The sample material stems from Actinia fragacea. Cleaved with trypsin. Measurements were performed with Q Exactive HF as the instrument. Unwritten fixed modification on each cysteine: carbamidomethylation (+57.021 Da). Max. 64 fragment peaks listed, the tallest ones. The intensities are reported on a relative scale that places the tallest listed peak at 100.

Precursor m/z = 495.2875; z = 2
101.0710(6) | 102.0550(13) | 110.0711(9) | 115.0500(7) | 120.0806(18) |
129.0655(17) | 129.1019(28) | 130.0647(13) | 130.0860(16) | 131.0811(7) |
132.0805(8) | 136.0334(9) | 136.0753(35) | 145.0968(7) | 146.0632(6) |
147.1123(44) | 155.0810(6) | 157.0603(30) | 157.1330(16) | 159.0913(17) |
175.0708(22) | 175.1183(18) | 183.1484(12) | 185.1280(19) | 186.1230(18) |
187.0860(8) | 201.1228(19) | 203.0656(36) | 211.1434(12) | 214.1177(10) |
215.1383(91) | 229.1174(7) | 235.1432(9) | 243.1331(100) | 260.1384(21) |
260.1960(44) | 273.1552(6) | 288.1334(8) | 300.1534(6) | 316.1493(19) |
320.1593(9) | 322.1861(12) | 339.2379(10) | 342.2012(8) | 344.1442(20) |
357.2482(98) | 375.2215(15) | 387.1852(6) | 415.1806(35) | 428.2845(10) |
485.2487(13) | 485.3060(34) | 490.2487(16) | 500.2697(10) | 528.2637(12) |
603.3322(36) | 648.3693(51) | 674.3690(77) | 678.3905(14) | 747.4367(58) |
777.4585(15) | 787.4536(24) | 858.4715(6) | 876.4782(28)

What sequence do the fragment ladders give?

Precursor m/z 495.2875, charge 2+, neutral mass 988.560 Da.

y series | from C-terminus | start H2O + H+ (19.018):
y1 147.1123: +128.0945 = K
y2 260.1960: +113.0837 = L/I
y3 357.2482: +97.0522 = P
y4 428.2845: +71.0363 = A
y5 485.3060: +57.0215 = G
y6 648.3693: +163.0633 = Y
y7 747.4367: +99.0674 = V
y8 876.4782: +129.0415 = E
The gap from the last y ion to the whole peptide (MH+) is 113.09, which corresponds to L/I

The b series goes from the N-terminus, and its starting value is a proton (1.007):
b2 243.1331: +242.1258 = tentatively E + L/I, or K + N, order unknown
b3 342.2012: +99.0681 = V

Result: IEVYGAPLK, 988.559 Da (calculated). The masses do not tell L from I, so that choice is not read from the ladders.

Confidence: near certain, 99%
Interpreted peaks: [(243.1331, "b2"), (357.2482, "y3"), (215.1383, "a2"), (747.4367, "y7"), (648.3693, "y6"), (260.1960, "y2"), (147.1123, "y1"), (136.0753, "imm Y"), (485.3060, "y5"), (129.1019, "y1-H2O"), (876.4782, "y8"), (201.1228, "EV-CO internal"), (129.0655, "GA internal"), (130.0860, "y1-NH3"), (102.0550, "imm E"), (211.1434, "PL internal"), (183.1484, "PL-CO internal"), (428.2845, "y4"), (339.2379, "y3-H2O"), (320.1593, "VYG internal"), (342.2012, "b3"), (229.1174, "EV internal"), (101.0710, "GA-CO internal"), (858.4715, "y8-H2O")]
Apparently also in the isolation window: SDIALDDIK/2 at m/z 495.26, with b2 203.0656, b3 316.1493, y3 375.2215, b4 387.1852, y4 490.2487, b5 500.2697, y5 603.3322, y6 674.3690, y7 787.4536